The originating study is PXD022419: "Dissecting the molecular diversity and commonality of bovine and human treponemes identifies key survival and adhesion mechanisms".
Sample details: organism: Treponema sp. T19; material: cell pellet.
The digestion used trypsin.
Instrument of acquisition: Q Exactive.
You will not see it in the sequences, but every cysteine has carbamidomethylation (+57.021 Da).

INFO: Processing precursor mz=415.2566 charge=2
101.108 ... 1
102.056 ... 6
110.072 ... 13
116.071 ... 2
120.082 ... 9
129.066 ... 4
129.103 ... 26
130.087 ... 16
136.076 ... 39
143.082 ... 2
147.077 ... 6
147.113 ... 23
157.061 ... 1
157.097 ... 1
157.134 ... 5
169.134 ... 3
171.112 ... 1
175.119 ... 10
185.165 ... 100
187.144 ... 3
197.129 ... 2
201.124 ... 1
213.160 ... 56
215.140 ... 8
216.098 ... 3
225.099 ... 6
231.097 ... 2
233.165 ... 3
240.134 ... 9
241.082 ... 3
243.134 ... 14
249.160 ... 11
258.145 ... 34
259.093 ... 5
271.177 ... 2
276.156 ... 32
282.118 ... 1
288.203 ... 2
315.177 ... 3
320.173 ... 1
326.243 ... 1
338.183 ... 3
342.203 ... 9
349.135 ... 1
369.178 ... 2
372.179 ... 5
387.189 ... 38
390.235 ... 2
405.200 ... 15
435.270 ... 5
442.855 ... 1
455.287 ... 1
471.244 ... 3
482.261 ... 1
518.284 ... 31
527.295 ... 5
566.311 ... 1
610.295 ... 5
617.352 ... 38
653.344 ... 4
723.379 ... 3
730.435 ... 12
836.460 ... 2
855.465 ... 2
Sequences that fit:
* VLVLEEK (firm)
Formula: C38H68N8O12 | Theoretical neutral mass: 828.4957 Da | Error: +3.6 ppm | Bond coverage: 6 of 6
Fragment assignments:
147.113,y1
276.156,y2
405.200,y3
518.284,y4
617.352,y5
730.435,y6
213.160,b2
129.103,y1-H2O
130.087,y1-NH3
258.145,y2-H2O
387.189,y3-H2O
185.165,a2
215.140,internal LE-CO
231.097,internal EE-CO
241.082,internal EE-H2O
243.134,internal LE
259.093,internal EE
326.243,internal LVL
342.203,internal VLE
372.179,internal LEE
455.287,internal LVLE
471.244,internal VLEE
101.108,K immonium
102.056,E immonium